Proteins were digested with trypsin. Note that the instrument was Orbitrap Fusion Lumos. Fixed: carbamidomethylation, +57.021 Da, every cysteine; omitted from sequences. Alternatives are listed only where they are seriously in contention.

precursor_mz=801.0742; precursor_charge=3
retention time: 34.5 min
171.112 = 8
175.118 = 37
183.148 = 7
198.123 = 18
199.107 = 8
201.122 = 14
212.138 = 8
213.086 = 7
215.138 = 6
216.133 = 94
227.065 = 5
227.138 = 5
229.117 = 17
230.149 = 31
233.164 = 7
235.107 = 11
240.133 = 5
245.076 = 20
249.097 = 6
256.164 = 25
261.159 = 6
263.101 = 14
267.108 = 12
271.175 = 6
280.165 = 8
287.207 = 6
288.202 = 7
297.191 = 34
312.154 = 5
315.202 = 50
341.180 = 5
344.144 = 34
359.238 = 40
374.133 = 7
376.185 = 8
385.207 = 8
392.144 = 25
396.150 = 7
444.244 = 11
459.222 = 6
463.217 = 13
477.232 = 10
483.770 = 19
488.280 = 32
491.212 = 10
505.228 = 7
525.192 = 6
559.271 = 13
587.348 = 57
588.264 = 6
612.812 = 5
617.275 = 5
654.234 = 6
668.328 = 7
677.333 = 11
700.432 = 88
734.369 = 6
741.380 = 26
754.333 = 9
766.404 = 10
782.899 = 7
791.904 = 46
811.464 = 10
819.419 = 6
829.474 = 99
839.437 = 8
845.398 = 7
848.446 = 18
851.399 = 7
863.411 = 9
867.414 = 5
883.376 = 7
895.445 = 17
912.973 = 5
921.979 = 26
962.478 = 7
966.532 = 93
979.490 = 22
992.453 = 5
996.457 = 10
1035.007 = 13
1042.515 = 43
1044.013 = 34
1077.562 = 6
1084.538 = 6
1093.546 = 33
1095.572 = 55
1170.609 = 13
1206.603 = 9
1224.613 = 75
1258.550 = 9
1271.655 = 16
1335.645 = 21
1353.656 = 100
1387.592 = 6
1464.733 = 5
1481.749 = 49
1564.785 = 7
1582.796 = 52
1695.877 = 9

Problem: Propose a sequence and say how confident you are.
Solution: SKVEDFLTKEEEHEIVEAIR (confident, 99%)

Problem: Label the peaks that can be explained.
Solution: y1 +R (175.118) | y2 +I (288.202) | y3 +A (359.238) | y4 +E (488.280) | y5 +V (587.348) | y6 +I (700.432) | y7 +E (829.474) | y8 +H (966.532) | y8^2 (483.770) | y9 +E (1095.572) | y10 +E (1224.613) | y10^2 (612.812) | y11 +E (1353.656) | y11^2 (677.333) | y12 +K (1481.749) | y12^2 (741.380) | y13 +T (1582.796) | y13^2 (791.904) | y14 +L (1695.877) | y14^2 (848.446) | y15^2 +F (921.979) | y16^2 +D (979.490) | y17^2 +E (1044.013) | y18^2 +V (1093.546) | b2 +SK (216.133) | b3 +V (315.202) | b4 +E (444.244) | b5 +D (559.271) | b7 +FL (819.419) | b14^2 (851.399) | y2-NH3 (271.175) | y7-H2O (811.464) | y9-H2O (1077.562) | y10-H2O (1206.603) | y11-H2O (1335.645) | y11-H2O^2 (668.328) | y12-NH3 (1464.733) | y13-H2O (1564.785) | y13-H2O^2 (782.899) | y14-H2O^2 (839.437) | y15-H2O^2 (912.973) | y17-H2O^2 (1035.007) | y18-H2O^2 (1084.538) | b2-H2O (198.123) | b2-NH3 (199.107) | b3-H2O (297.191) | a3 (287.207) | int VE-CO (201.122) | int TK-H2O (212.138) | int LT (215.138) | int ED-H2O (227.065) | int VE (229.117) | int TK (230.149) | int FL-CO (233.164) | int DF-CO (235.107) | int ED (245.076) | int EH-H2O (249.097) | int FL (261.159) | int DF (263.101) | int EH (267.108) | int VED (344.144) | int EDF-H2O (374.133) | int DFL (376.185) | int EDF (392.144) | int EEH (396.150) | int DFLT (477.232) | int VEDF (491.212) | int EDFL (505.228) | int EEEH (525.192)

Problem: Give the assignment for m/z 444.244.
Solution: The ion at m/z 444.244 is b4, corresponding to the first 4 residues (SKVE), charge 1+.